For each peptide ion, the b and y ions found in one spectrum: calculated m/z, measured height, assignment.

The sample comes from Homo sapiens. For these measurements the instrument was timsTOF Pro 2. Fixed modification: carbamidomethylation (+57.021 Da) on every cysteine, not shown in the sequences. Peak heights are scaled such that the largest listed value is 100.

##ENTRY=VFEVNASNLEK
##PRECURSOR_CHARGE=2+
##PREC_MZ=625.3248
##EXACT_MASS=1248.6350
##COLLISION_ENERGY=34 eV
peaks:
247.144: 39 b2
376.187: 88 b3
389.239: 63 y3
475.255: 47 b4
589.298: 19 b5
590.314: 100 y5
661.352: 44 y6
775.394: 74 y7
874.463: 46 y8
1003.505: 39 y9
1150.574: 86 y10
//

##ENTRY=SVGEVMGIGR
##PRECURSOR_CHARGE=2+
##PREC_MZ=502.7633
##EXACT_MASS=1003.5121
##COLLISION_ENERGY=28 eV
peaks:
232.140: 6 y2
244.129: 15 b3
345.224: 12 y3
373.172: 12 b4
402.246: 37 y4
472.240: 9 b5
533.286: 76 y5
632.355: 34 y6
761.397: 18 y7
818.419: 100 y8
//

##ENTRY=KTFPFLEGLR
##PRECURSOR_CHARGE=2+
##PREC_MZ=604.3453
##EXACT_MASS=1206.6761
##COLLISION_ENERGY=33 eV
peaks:
345.224: 38 y3
377.218: 40 b3
474.267: 17 y4
587.351: 8 y5
621.340: 21 b5
734.420: 38 y6
734.424: 36 b6
831.472: 100 y7
920.488: 11 b8
978.541: 27 y8
1079.588: 23 y9
//

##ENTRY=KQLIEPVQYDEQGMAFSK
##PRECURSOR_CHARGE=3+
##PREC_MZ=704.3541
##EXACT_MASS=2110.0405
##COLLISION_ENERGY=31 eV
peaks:
257.161: 33 b2
355.216: 85 b6^2+
381.213: 31 y3
404.750: 57 b7^2+
452.250: 32 y4
483.329: 29 b4
612.372: 43 b5
640.312: 100 y6
768.371: 79 y7
808.493: 40 b7
897.413: 38 y8
936.551: 22 b8
1012.440: 54 y9
1175.504: 49 y10
1303.562: 94 y11
//

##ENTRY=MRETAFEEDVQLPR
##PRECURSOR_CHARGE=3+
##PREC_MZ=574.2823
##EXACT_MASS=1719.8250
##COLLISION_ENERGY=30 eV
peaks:
257.161: 48 y4^2+
272.172: 77 y2
288.149: 100 b2
385.256: 58 y3
497.719: 22 b8^2+
513.314: 51 y4
518.239: 41 b4
589.276: 53 b5
612.383: 48 y5
725.338: 40 b12^2+
727.410: 39 y6
736.345: 63 b6
856.452: 41 y7
865.387: 13 b7
985.495: 12 y8
1109.457: 12 b9
//

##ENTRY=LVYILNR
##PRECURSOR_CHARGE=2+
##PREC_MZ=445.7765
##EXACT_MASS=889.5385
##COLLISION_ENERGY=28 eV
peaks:
289.162: 8 y2
376.223: 28 b3
402.246: 79 y3
515.330: 31 y4
678.393: 100 y5
777.462: 97 y6
//

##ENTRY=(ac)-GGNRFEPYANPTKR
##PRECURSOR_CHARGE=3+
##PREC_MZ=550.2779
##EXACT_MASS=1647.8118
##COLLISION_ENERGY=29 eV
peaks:
251.161: 100 y4^2+
404.262: 34 y3
473.759: 20 y8^2+
501.314: 79 y4
615.357: 97 y5
686.394: 95 y6
775.397: 64 y13^2+
849.458: 11 y7
946.510: 10 y8
1034.469: 24 b9
//

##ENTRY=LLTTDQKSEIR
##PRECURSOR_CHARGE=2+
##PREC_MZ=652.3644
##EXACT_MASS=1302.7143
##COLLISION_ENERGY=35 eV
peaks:
288.203: 35 y2
328.223: 100 b3
417.246: 83 y3
429.271: 12 b4
504.278: 69 y4
632.373: 17 y5
875.458: 59 y7
1016.526: 28 b9
1077.553: 45 y9
1190.638: 13 y10
//

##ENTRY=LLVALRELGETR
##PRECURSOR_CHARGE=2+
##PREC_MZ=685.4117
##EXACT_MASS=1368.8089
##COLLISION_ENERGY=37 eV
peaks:
227.175: 11 b2
276.167: 100 y2
326.244: 18 b3
397.281: 10 b4
462.231: 90 y4
510.365: 11 b5
575.315: 36 y5
704.357: 51 y6
795.509: 42 b7
965.614: 20 b9
1094.657: 50 b10
1143.648: 17 y10
1195.704: 39 b11
//